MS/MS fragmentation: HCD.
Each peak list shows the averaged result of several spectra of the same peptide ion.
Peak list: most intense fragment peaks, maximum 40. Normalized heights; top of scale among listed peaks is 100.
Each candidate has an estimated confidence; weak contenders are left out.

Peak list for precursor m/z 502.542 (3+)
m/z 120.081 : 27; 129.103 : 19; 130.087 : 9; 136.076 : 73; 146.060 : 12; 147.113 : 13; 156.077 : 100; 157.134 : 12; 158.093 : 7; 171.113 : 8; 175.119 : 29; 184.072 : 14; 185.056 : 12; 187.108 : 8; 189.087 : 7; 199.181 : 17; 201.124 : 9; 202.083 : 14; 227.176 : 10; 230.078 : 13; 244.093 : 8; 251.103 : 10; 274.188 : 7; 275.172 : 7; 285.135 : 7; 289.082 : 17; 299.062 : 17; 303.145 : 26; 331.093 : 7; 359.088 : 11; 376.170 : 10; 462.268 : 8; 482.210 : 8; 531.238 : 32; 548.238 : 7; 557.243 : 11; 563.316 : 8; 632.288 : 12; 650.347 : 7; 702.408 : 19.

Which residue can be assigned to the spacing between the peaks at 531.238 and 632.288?
The gap amounts to 101.050; the matching residue is threonine (T) at residue mass 101.048.

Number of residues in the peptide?
Number of residues: 12.

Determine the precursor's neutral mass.
Computed: 1504.604 Da. Method: (m/z − 1.00728) × 3.

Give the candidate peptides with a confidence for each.
NDYDQTHTPMFH
ID confidence: confident, 99%
Close rivals: none

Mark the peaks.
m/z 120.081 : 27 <immonium F>; 129.103 : 19 <?>; 130.087 : 9 <?>; 136.076 : 73 <immonium Y>; 146.060 : 12 <?>; 147.113 : 13 <?>; 156.077 : 100 <y1>; 157.134 : 12 <?>; 158.093 : 7 <?>; 171.113 : 8 <?>; 175.119 : 29 <?>; 184.072 : 14 <?>; 185.056 : 12 <?>; 187.108 : 8 <?>; 189.087 : 7 <?>; 199.181 : 17 <?>; 201.124 : 9 <?>; 202.083 : 14 <a2>; 227.176 : 10 <?>; 230.078 : 13 <b2>; 244.093 : 8 <internal DQ>; 251.103 : 10 <?>; 274.188 : 7 <?>; 275.172 : 7 <?>; 285.135 : 7 <y2-H2O>; 289.082 : 17 <?>; 299.062 : 17 <?>; 303.145 : 26 <y2>; 331.093 : 7 <?>; 359.088 : 11 <?>; 376.170 : 10 <y6-H2O++>; 462.268 : 8 <?>; 482.210 : 8 <?>; 531.238 : 32 <y4>; 548.238 : 7 <y9-H2O++>; 557.243 : 11 <y9++>; 563.316 : 8 <?>; 632.288 : 12 <y5>; 650.347 : 7 <?>; 702.408 : 19 <?>.